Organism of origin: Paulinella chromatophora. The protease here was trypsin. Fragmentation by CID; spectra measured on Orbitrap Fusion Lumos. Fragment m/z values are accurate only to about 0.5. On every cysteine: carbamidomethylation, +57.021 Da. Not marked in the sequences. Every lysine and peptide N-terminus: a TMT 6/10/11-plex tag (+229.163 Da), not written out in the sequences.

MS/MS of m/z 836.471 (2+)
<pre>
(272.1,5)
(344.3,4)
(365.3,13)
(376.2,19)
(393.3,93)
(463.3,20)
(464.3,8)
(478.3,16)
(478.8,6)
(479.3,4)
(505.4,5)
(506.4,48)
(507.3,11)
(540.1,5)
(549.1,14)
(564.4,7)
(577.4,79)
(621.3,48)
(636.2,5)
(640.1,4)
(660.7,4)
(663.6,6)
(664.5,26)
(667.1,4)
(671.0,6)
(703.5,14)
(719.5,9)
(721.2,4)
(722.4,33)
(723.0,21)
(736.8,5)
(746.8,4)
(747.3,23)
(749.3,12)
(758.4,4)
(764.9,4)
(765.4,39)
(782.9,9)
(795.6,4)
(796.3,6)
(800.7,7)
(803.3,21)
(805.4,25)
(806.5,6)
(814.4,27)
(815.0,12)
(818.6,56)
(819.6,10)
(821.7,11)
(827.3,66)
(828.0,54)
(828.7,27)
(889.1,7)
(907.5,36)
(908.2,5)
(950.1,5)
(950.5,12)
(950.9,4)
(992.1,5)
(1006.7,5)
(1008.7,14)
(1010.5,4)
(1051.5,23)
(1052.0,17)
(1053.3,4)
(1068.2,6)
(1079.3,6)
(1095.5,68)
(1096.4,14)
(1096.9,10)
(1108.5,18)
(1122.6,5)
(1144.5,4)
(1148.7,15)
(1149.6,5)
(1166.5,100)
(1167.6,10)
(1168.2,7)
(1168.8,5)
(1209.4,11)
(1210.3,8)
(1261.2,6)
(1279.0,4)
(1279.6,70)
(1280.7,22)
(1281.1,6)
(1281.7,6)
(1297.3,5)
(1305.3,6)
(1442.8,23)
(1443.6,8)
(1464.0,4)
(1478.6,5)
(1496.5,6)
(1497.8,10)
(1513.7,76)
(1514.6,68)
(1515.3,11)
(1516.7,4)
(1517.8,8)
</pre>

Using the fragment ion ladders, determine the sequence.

The neutral mass calculated from the precursor m/z 836.471 and charge 2+ is 1670.927 Da.

y ladder (C-terminus first), start = water + proton (19.018):
y1 376.2: +357.2 = K(+229.16)
y2 463.3: +87.1 = S
y3 564.4: +101.1 = T
y4 621.3: +56.9 = G
y5 722.4: +101.1 = T
y7 907.5: +185.1 = a gap that fits A + N, or G + Q (order open)
y8 1008.7: +101.2 = T
y9 1095.5: +86.8 = S
y10 1166.5: +71.0 = A
y11 1279.6: +113.1 = L/I
The last y ion falls 392.3 short of MH+, which corresponds to Y with the terminal +229.16

b ions read from the N-terminal end; the starting point is a proton (1.007):
b1 393.3: +392.3 = Y with the terminal +229.16
b2 506.4: +113.1 = L/I
b3 577.4: +71.0 = A
b4 664.5: +87.1 = S
b5 765.4: +100.9 = T
b7 950.5: +185.1 = a gap that fits A + N, or G + Q (order open)
b8 1051.5: +101.0 = T
b9 1108.5: +57.0 = G
The gap from the last b ion to the whole peptide (MH+, less water) is 545.4, which corresponds to residues not identified by this step

That gives YLAST[185.1 Da]TGTSK; these steps do not settle the rest. L = Leu or Ile.

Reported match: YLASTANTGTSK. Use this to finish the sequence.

185.1 Da is AN, whose residues add up to 185.080.
Its calculated mass is 1670.924 Da, and the precursor gives 1670.927.

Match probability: 99%
Peak assignments:
  365.3 a1
  376.2 y1
  393.3 b1
  463.3 y2
  464.3 y2+i
  478.3 a2
  506.4 b2
  507.3 b2+i
  564.4 y3
  577.4 b3
  621.3 y4
  664.5 b4
  722.4 y5
  747.3 b5-H2O
  765.4 b5
  827.3 precursor-H2O^2
  907.5 y7
  950.5 b7
  1008.7 y8
  1051.5 b8
  1095.5 y9
  1096.4 y9+i
  1108.5 b9
  1148.7 y10-H2O
  1166.5 y10
  1167.6 y10+i
  1279.6 y11
  1280.7 y11+i